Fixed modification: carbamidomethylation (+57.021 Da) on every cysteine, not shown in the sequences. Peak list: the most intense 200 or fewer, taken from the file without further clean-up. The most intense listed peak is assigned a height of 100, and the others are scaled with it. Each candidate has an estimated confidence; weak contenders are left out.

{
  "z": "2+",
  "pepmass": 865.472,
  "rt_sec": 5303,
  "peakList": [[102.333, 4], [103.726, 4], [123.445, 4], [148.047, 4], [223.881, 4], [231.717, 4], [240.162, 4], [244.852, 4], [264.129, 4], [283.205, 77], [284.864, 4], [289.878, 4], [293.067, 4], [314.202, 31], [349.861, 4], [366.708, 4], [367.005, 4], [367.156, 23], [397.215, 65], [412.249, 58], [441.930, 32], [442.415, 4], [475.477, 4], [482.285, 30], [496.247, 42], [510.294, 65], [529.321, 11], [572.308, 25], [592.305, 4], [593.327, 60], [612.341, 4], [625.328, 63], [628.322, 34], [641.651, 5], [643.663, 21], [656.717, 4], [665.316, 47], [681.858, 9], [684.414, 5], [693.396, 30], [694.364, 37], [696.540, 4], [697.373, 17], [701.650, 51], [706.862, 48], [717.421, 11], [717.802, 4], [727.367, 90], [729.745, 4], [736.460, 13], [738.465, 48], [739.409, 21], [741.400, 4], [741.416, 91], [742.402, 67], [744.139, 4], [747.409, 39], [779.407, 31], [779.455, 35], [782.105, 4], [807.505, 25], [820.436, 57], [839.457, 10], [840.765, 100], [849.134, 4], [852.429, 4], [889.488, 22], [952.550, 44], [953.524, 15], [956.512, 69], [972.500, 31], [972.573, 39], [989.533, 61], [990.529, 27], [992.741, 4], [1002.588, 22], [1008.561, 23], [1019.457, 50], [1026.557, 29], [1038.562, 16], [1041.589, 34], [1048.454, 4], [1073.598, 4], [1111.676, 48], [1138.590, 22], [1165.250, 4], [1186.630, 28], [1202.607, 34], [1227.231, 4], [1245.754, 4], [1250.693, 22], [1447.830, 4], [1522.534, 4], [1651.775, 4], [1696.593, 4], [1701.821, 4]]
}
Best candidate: GIAAVTDIPLGEIISFN (99%)
Modifications: none
Calculated monoisotopic mass: 1728.9298 Da
Matched intensity: 22%
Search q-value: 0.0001
Source protein: Acid ceramidase (ASAH1, Q13510)
Species: Homo sapiens
Observed mass: 1728.929 Da
Termini: one end was not made by the enzyme
Peak annotations: y3 = 367.156; b5 = 412.249; y5 = 593.327; b7 = 628.322; b8 = 741.416; y7 = 779.407; b9-H2O = 820.436; y9-NH3 = 972.500; y9 = 989.533; y9 iso1 = 990.529; b11 = 1008.561; b13 = 1250.693

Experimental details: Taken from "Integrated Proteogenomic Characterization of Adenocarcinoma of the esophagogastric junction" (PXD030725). Sample source (organism): Homo sapiens. Sample conditions: material: esophagogastric junction tissue. Enzymatic digestion was performed using trypsin. Measured on autoflex.